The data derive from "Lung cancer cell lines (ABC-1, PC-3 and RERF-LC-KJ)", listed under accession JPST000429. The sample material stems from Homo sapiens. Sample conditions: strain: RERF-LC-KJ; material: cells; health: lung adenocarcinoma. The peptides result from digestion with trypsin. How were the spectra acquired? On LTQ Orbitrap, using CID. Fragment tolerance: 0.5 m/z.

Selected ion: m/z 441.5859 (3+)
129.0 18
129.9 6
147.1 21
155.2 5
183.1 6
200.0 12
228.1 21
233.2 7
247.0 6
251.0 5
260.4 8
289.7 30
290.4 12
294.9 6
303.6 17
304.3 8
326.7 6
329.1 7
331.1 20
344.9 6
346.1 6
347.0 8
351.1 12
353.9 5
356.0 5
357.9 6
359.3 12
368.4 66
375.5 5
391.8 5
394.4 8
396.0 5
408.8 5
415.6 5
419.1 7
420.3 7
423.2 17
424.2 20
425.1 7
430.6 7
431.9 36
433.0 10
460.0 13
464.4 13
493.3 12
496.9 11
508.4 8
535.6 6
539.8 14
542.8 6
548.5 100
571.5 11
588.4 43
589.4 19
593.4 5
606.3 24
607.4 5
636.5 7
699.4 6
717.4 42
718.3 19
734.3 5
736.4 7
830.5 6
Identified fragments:
mz,ion
147.1,y1
331.1,a4
368.4,y6^2+ or b7^2+
419.1,y7^2+
571.5,y5-NH3
588.4,y5 or b6
717.4,b7-H2O
718.3,b7-H2O iso1
Ranked matches:
- GSDVKTM(ox)LSKLK, 0.75
- LHNVNRPLTMK, 0.05